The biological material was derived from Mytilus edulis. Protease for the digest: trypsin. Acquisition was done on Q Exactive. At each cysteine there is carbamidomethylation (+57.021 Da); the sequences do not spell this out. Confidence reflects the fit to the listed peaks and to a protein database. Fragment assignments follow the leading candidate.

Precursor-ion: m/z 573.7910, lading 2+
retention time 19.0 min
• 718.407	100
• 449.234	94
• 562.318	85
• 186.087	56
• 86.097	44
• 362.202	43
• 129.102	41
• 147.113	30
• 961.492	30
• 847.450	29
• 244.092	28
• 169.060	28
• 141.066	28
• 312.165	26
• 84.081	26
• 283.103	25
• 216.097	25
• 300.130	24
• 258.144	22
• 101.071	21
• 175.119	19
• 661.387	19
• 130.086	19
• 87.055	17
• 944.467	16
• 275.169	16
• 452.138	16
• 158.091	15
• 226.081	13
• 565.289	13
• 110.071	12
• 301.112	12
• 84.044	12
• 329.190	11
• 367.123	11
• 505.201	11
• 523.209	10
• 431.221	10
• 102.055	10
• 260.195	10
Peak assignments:
m/z 147.113: y1
m/z 275.169: y2
m/z 362.202: y3
m/z 449.234: y4
m/z 562.318: y5
m/z 661.387: y6
m/z 718.407: y7
m/z 847.450: y8
m/z 961.492: y9
m/z 186.087: b2
m/z 300.130: b3
m/z 129.102: y1-H2O
m/z 130.086: y1-NH3
m/z 258.144: y2-NH3
m/z 431.221: y4-H2O
m/z 944.467: y9-NH3
m/z 169.060: b2-NH3
m/z 283.103: b3-NH3
m/z 158.091: a2
m/z 216.097: internal-SQ
m/z 226.081: internal-NE-H2O
m/z 244.092: internal-NE
m/z 301.112: internal-NEG
m/z 84.044: E-H2O immonium
m/z 84.081: K-NH3 immonium
m/z 86.097: L/I immonium
m/z 87.055: N immonium
m/z 101.071: Q immonium
m/z 102.055: E immonium
Match: ANNEGVISSQK, probability 99%
Mods: none
Theoretical neutral mass: 1145.5677 Da
Error: -0.2 ppm
Explained intensity: 84%
Cleavages seen: 9 of 10
Species: Mytilus edulis
Observed mass: 1145.567 Da
Stretches of unproven order: A1-N2